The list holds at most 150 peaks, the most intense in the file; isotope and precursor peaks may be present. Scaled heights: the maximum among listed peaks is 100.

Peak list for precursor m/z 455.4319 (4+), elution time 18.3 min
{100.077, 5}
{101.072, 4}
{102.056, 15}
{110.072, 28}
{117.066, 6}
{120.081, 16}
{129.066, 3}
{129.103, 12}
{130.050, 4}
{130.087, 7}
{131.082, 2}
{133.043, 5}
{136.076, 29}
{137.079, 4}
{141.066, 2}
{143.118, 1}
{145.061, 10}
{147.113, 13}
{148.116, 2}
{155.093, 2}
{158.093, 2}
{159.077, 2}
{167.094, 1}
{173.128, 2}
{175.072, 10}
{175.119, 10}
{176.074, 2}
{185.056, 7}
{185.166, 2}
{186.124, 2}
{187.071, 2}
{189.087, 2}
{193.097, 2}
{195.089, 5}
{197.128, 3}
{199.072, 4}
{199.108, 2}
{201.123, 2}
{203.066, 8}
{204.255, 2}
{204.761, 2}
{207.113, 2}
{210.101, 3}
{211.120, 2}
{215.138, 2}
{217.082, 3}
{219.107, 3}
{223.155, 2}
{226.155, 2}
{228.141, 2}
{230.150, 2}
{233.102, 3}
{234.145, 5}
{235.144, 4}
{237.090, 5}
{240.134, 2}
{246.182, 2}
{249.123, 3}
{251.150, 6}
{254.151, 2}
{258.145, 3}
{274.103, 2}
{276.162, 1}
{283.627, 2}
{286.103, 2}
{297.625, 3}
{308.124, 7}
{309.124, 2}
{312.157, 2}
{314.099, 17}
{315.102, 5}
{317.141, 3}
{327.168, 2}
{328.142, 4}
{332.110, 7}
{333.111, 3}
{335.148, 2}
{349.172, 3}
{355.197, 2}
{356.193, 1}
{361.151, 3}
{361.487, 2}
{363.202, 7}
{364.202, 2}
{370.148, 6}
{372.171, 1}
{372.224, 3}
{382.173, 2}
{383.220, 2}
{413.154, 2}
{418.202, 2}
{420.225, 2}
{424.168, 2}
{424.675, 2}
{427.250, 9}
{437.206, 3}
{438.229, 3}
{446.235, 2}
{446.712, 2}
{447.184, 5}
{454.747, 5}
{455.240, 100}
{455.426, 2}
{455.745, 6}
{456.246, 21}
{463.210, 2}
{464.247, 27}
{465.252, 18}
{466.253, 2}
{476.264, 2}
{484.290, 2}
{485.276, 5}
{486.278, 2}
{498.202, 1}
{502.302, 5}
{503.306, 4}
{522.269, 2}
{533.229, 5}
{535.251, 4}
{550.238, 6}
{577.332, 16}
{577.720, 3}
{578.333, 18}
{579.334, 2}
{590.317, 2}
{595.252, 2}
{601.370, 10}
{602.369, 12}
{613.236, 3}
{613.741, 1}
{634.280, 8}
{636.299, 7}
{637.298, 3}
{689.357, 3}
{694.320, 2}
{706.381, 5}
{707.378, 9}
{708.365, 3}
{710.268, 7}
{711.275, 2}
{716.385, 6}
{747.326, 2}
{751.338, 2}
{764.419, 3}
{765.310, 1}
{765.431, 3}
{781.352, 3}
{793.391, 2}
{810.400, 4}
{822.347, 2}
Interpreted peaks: {"175.119": "y1", "335.148": "y2", "463.210": "y3", "550.238": "y4", "710.268": "y5", "424.168": "y6^2+", "577.720": "y8^2+", "613.236": "y9^2+", "328.142": "b2", "233.102": "b3^2+", "297.625": "b4^2+", "413.154": "b6^2+", "158.093": "y1-NH3", "317.141": "y2-H2O", "447.184": "b3-H2O", "437.206": "a3", "455.426": "p^4+", "101.072": "imm Q", "102.056": "imm E", "110.072": "imm H", "120.081": "imm F", "133.043": "imm C(cam)", "613.741": "y9^2+ 13C", "711.275": "y5 13C"}
Plausible peptides: {"HW(kyn)HEAC(cam)FHC(cam)SQC(cam)R": "fair"}

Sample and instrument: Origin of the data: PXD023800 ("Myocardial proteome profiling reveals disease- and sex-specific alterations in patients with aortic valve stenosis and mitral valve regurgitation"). Taxonomy: Homo sapiens. Sample details: run type: pooled QC; method: Q Exactive HF-X, label-free data-dependent acquisition, unfractionated. Cleavage enzyme: trypsin. Fragmentation was carried out by HCD.